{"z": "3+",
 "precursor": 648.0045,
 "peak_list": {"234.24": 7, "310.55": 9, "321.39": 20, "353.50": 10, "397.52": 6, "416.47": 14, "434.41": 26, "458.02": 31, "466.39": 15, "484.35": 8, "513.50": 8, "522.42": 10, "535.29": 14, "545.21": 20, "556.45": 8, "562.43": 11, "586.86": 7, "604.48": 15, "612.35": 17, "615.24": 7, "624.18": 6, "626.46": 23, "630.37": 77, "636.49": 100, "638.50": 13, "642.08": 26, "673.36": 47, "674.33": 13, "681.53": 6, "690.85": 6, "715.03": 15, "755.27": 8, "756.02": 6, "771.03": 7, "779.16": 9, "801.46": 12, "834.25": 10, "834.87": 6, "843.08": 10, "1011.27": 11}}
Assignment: QEQQKQEELKQEQLR
Confidence: 99%
PTMs: none; Share of listed intensity explained: 38%; Bonds covered: 11 of 14; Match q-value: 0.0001; Protein: SH3 domain-containing protein (BEMITA_LOCUS4438, A0A9P0EZ44); Species: Bemisia tabaci; Measured neutral mass: 1940.992 Da; Order not fixed by the main ion series: Q1-E2, Q13-R15
Assigned peaks:
416.47	y3
434.41	y10+++
458.02	y7++
522.42	y8++
545.21	y4
562.43	b9-H2O++ or y13+++
586.86	y9++
624.18	b5-H2O
626.46	b10-H2O++
673.36	y5
674.33	y5 iso1
715.03	y11++
779.16	y12++
801.46	y6
843.08	y13++

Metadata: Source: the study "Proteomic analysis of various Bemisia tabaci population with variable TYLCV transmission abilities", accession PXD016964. Species of origin: Bemisia tabaci. Protease used: trypsin. Instrument of acquisition: LTQ Orbitrap Velos. MS2 resolution: low (0.5 m/z tolerance).